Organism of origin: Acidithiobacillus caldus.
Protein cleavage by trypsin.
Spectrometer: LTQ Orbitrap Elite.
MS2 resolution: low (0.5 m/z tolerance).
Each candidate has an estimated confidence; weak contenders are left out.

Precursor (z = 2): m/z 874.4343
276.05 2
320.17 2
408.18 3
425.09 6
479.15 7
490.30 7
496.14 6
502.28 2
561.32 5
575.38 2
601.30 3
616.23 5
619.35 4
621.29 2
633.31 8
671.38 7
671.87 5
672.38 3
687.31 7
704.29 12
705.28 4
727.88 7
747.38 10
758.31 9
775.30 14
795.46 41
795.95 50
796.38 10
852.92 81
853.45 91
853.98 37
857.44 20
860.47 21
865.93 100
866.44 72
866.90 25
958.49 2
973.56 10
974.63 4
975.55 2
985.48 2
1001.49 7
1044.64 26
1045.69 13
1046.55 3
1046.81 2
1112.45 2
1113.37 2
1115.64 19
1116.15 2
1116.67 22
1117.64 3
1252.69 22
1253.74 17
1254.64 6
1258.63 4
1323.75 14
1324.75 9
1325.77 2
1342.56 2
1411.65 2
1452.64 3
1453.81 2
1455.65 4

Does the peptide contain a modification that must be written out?
Yes, the peptide bears carbamylation on the N-terminus.

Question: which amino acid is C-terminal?
The residue is lysine (K).

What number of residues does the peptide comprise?
A total of 15 residues.

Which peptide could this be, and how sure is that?
(+43.01)-DHEAHAAILQETIEK
Assignment confidence: fairly high
Competing matches: none

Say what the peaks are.
ion	m/z
b3	425.09
b4-NH3	479.15
y4	490.30
b4	496.14
y5-H2O	601.30
b5-NH3	616.23
y5	619.35
b5	633.31
b6	704.29
b6 13C	705.28
y6	747.38
b7-NH3	758.31
b7	775.30
y14^2	795.46
y7	860.47
y8	973.56
y8 13C	974.63
b9	1001.49
y9	1044.64
y9 13C	1045.69
y10	1115.64
y11	1252.69
y11 13C	1253.74
b11	1258.63
y12	1323.75
y12 13C	1324.75
b12-NH3	1342.56
y13	1452.64
y13 13C	1453.81
b13-NH3	1455.65